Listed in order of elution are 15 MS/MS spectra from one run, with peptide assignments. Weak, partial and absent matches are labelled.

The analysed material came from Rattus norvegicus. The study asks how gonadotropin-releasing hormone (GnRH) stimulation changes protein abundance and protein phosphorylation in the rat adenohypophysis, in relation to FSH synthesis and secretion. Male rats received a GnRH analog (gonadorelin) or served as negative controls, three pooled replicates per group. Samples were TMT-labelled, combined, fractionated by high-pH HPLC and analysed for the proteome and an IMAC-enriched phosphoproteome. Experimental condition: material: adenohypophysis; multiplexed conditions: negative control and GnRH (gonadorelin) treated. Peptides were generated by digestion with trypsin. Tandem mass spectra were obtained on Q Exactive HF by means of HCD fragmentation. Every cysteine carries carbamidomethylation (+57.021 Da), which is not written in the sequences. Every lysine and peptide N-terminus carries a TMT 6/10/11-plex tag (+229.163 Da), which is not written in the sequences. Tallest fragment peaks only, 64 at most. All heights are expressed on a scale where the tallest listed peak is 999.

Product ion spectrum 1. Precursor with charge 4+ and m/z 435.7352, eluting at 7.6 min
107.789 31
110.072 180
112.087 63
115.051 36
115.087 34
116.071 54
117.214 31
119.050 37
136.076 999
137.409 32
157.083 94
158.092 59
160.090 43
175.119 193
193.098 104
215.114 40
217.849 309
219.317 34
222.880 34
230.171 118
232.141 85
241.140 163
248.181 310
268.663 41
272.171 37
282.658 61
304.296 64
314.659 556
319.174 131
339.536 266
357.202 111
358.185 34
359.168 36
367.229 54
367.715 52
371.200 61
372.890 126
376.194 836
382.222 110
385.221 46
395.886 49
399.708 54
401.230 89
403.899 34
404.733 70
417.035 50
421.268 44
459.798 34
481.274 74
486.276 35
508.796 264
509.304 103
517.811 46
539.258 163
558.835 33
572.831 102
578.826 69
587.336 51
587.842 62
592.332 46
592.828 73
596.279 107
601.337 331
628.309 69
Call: unknown
Neutral mass: 1738.912 Da

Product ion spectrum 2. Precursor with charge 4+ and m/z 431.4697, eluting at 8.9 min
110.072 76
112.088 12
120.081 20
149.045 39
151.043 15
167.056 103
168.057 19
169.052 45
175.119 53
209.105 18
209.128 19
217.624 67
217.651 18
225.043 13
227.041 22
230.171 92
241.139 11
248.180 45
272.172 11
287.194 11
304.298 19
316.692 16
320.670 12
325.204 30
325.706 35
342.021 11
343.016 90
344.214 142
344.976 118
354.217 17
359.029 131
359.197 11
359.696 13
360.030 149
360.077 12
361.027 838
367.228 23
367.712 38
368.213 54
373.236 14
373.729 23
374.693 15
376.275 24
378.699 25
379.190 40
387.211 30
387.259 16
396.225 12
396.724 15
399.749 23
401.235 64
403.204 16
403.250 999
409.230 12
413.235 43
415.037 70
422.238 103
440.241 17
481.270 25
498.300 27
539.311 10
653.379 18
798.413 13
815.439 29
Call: no peptide assigned
Neutral mass: 1721.850 Da

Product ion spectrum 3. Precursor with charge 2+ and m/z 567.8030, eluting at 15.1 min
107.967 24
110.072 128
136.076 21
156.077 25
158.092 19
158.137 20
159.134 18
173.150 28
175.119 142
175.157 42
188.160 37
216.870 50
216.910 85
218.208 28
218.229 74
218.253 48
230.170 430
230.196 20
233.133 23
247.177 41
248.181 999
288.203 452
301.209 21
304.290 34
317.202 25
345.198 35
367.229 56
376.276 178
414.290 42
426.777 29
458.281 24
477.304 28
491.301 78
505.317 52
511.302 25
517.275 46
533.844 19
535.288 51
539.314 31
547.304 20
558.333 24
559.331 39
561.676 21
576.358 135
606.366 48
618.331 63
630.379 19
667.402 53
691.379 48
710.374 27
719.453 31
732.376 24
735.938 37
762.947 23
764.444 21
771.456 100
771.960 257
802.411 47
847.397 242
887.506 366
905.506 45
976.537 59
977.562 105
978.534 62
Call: SVSDNDIR (prob. 60%); anything else (prob. 40%)
Neutral mass: 1133.591 Da
Peak labels:
  288.203 y2
  230.170 whole tag
  847.397 b6
  175.119 y1
  618.331 b4
  517.275 y4
  317.202 b1
  732.376 b5
  158.092 y1-NH3

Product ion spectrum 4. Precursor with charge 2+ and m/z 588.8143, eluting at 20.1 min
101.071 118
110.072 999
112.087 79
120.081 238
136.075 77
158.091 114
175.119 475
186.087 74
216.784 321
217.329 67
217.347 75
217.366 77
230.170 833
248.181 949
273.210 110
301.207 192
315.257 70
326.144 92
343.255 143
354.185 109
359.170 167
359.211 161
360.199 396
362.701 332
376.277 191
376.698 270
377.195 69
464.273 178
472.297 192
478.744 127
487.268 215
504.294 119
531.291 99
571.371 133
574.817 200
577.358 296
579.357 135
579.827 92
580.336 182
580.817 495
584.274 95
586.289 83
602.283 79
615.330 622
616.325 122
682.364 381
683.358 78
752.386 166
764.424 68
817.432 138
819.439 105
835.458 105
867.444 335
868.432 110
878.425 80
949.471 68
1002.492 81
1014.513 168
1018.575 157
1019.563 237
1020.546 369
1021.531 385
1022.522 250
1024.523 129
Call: not identified
Neutral mass: 1175.614 Da

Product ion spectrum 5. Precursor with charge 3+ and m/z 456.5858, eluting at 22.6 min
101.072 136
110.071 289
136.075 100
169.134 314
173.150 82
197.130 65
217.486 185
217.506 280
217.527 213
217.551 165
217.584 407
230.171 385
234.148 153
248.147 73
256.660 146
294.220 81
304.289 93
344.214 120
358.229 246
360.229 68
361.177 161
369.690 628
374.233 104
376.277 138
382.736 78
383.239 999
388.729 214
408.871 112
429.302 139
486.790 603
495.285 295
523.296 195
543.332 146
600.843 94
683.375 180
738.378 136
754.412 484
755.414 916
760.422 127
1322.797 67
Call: unknown
Neutral mass: 1366.736 Da

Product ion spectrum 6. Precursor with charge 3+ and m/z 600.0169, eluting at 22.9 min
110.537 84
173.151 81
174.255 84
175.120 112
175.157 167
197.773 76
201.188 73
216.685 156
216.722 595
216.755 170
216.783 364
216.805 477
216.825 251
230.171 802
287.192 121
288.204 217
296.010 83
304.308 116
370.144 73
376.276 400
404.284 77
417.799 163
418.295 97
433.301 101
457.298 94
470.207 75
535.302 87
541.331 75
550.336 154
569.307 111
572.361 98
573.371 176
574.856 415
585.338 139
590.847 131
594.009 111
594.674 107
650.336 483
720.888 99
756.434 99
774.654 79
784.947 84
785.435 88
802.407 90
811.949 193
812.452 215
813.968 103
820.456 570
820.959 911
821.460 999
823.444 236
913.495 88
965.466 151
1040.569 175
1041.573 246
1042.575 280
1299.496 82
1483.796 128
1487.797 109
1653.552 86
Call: GTFDNAETKK (prob. 70%); anything else (prob. 30%)
Neutral mass: 1797.029 Da
Peak labels:
  230.171 whole tag
  650.336 b4
  574.856 y6^2
  376.276 y1
  417.799 y3^2
  287.192 b1
  594.009 precursor-H2O^3
  756.434 y9^2

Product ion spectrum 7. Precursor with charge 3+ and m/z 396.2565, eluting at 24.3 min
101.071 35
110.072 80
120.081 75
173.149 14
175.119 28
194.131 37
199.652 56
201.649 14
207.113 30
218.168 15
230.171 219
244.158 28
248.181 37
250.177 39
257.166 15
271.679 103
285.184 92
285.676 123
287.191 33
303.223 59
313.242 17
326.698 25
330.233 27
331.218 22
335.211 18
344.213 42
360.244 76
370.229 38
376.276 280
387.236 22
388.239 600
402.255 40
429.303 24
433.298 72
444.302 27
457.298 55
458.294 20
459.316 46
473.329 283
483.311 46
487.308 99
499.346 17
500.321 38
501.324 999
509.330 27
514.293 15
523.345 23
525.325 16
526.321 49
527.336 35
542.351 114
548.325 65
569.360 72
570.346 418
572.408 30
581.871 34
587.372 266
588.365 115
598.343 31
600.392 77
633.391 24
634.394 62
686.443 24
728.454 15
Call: VTGLNPK (prob. 40%); anything else (prob. 60%)
Neutral mass: 1185.748 Da
Peak labels:
  570.346 y3-NH3
  473.329 y2
  376.276 y1
  587.372 y3
  230.171 whole tag
  285.676 y3-NH3^2
  487.308 b3
  600.392 b4
  569.360 y3-H2O
  459.316 a3

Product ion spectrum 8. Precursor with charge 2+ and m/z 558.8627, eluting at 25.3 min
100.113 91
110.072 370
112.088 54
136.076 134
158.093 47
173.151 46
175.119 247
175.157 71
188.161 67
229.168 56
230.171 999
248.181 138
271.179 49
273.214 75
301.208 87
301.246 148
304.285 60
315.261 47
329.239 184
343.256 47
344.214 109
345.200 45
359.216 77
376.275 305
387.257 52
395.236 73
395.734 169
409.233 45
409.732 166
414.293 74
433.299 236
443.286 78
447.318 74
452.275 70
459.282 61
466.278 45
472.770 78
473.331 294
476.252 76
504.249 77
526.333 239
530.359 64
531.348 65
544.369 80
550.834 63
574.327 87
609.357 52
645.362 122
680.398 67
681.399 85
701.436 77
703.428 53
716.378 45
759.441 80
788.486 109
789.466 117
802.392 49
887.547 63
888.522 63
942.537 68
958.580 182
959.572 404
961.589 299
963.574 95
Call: VGGLNAK (prob. 35%); anything else (prob. 65%)
Neutral mass: 1115.711 Da
Peak labels:
  230.171 whole tag
  376.275 y1
  329.239 b1
  301.246 a1
  788.486 y6
  443.286 b3
  447.318 y2

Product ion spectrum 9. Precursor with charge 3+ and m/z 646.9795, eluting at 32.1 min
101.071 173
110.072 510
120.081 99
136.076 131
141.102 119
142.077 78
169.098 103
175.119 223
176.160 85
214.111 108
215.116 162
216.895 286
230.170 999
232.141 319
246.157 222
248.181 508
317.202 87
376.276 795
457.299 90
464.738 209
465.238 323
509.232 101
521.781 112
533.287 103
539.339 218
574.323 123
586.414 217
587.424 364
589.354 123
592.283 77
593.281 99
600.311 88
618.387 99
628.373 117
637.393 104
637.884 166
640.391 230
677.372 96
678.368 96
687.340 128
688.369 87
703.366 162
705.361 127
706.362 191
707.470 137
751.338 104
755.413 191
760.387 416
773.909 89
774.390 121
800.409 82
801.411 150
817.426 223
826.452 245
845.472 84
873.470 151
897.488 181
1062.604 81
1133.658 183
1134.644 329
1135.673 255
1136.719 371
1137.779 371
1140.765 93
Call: unknown
Neutral mass: 1937.917 Da

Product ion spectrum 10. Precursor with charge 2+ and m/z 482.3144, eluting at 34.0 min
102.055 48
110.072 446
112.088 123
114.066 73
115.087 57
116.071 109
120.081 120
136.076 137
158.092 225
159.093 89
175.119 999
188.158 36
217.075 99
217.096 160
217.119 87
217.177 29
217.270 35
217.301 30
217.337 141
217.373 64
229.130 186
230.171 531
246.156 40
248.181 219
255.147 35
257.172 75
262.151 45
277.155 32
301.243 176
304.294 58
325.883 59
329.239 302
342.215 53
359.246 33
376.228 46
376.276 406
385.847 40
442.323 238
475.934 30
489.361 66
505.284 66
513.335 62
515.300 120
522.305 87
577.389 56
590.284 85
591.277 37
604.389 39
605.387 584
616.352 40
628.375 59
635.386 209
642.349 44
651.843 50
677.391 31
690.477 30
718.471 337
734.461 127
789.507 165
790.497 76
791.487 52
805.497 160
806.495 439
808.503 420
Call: no reliable match
Neutral mass: 962.614 Da

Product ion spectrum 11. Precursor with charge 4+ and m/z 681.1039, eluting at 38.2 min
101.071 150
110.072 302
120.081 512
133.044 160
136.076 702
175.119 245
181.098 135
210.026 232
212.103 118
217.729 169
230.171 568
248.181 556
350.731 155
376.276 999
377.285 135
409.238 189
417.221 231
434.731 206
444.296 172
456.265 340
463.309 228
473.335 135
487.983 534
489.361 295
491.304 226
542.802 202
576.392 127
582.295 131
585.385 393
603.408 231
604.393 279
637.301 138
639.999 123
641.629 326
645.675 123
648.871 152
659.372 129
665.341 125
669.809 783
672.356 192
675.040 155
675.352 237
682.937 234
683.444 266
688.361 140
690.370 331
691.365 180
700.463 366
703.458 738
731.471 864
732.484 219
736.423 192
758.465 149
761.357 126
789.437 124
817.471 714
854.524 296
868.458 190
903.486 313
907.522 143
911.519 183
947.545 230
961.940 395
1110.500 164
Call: no confident match
Neutral mass: 2720.386 Da

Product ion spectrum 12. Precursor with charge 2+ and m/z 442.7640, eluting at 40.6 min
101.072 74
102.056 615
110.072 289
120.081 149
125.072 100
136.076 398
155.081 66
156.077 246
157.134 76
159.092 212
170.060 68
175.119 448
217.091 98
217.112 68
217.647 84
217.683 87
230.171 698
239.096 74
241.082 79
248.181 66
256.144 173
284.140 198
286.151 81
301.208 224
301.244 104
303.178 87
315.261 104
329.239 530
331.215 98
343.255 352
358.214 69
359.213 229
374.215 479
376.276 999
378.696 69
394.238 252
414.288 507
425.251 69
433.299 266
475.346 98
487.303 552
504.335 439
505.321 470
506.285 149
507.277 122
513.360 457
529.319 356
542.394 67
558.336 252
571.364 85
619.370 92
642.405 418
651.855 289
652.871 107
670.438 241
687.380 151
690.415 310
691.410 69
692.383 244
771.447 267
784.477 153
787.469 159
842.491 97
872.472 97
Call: not identified
Neutral mass: 883.513 Da
Part of the spectrum fits: ALVEEALAQR [z=3] - y1 175.119, y2 303.178, y3 374.215, b3 513.360, y5 558.336, b4 642.405, y6 687.380, b5 771.447

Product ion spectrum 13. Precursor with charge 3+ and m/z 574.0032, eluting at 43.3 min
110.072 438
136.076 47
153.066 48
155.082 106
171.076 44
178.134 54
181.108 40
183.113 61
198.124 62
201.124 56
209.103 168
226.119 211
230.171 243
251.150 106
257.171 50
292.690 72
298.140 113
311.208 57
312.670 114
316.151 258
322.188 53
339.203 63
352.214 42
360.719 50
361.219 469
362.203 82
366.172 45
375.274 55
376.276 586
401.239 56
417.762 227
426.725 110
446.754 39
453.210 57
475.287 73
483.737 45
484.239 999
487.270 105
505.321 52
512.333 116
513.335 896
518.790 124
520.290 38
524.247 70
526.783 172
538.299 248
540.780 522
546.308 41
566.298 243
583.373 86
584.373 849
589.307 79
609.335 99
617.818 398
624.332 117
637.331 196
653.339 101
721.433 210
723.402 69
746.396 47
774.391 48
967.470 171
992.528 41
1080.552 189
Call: not identified
Neutral mass: 1718.988 Da

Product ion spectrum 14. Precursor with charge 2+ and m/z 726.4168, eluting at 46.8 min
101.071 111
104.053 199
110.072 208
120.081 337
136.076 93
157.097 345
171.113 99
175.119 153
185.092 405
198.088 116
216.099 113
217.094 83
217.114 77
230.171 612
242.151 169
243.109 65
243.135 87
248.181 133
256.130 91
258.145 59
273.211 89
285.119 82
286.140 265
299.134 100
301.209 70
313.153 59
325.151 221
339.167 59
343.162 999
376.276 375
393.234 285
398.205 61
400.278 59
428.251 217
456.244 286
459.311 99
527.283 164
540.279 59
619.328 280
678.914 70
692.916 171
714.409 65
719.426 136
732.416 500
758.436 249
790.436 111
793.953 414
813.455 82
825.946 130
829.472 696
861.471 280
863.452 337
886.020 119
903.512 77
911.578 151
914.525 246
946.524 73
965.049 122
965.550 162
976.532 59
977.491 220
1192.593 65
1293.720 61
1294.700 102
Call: AVFADVAFVQR (prob. 45%); anything else (prob. 55%)
Neutral mass: 1450.819 Da
Peak labels:
  230.171 whole tag
  120.081 imm. F
  175.119 y1
  719.426 y6
  101.071 imm. Q
  273.211 a1
  903.512 b7
  301.209 b1
  400.278 b2

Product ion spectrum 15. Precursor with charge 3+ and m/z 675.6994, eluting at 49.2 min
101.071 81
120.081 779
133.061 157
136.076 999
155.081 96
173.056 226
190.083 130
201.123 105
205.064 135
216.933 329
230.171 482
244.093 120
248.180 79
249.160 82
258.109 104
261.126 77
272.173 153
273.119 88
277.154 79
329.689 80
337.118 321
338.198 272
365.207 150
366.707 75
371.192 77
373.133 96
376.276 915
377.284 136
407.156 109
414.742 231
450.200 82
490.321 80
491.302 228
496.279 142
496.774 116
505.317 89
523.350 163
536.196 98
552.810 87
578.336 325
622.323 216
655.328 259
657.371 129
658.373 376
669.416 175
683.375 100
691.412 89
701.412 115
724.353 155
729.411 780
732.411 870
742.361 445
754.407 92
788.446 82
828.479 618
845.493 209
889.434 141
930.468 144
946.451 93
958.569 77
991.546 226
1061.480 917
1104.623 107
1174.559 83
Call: NMFPPNLVEACFK (prob. 50%); anything else (prob. 50%)
Neutral mass: 2024.076 Da
Peak labels:
  376.276 y1
  120.081 imm. F
  230.171 whole tag
  622.323 b3
  523.350 y2
  930.468 b6
  683.375 y3
  754.407 y4